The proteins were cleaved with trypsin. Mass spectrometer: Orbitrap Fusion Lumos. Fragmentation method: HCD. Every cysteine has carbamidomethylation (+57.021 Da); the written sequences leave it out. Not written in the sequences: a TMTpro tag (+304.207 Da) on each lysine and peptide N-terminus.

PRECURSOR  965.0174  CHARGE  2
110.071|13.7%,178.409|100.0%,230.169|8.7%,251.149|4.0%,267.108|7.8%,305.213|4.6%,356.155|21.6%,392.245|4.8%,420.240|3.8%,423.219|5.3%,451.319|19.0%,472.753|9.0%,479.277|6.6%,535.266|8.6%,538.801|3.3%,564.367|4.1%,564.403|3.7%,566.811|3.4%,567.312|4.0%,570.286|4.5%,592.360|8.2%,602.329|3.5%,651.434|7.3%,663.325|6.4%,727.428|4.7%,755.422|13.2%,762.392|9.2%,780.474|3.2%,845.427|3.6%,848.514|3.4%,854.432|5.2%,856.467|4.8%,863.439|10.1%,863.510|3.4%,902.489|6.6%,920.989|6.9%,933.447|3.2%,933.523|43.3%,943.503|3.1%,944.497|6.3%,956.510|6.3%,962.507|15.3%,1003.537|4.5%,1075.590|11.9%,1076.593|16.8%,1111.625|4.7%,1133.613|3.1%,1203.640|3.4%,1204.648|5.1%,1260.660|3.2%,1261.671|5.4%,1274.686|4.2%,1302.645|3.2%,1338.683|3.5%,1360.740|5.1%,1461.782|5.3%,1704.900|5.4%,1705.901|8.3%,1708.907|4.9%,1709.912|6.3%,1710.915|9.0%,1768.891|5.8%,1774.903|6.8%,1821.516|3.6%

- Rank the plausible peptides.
  DDQVTVIGAGVTLHEA
P(correct): 0.99
Lower-ranked matches: -

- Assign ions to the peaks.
  110.071 immonium H; 305.213 cleaved tag; 356.155 y3; 392.245 a1; 420.240 b1; 535.266 b2; 570.286 y5; 663.325 b3; 762.392 b4; 845.427 b5-H2O; 854.432 y9; 863.439 b5; 944.497 b6-H2O; 962.507 b6; 1075.590 b7; 1203.640 b9; 1260.660 b10; 1710.915 b14

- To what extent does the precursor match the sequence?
  The expected m/z is 965.0161, making the error +1.4 ppm.

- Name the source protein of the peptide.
  Transketolase (TKT, P29401), residues 500 to 515.